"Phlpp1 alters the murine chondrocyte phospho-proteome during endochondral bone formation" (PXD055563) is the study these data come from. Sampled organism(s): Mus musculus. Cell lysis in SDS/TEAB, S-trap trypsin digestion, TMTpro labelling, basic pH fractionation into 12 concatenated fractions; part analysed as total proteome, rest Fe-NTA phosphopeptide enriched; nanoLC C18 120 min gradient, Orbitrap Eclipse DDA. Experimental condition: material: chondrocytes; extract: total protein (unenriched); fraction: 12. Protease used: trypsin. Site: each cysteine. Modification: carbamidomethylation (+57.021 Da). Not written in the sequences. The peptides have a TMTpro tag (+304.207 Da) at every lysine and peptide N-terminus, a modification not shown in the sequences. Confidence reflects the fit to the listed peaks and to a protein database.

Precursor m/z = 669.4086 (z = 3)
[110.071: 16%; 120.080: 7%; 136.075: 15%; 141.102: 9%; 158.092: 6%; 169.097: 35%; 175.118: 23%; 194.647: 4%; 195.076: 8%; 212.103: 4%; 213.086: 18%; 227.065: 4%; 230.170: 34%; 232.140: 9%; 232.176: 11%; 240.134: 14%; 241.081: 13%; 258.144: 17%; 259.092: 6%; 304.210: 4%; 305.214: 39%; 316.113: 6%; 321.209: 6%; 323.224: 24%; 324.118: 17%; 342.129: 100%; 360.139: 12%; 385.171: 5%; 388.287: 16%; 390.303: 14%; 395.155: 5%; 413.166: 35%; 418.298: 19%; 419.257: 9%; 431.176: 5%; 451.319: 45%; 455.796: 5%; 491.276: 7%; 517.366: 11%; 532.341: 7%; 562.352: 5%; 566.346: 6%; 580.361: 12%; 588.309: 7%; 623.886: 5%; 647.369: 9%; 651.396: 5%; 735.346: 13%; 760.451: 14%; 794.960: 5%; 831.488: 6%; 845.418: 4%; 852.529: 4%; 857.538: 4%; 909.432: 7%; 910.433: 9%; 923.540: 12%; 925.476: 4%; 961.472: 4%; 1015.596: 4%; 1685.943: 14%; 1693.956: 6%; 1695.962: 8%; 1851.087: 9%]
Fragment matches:
451.319  y1+ +K
580.361  y2+ +E
623.886  y5++ +AYK
794.960  y8++ +VQD
418.298  b1+ +I
517.366  b2+ +V
760.451  b4+ +QD
831.488  b5+ +A
562.352  y2-H2O+
390.303  a1+
136.075  immonium Y
305.214  tag ion
Potential peptides:
1. IVQDAYKEK | confident
Intensity explained: 23%
Source protein: NADP-dependent malic enzyme (Me1, P06801)
Residues: 517-525
Observed mass: 2005.204 Da
Residues the ladder does not order: Q3-D4, Y6-K7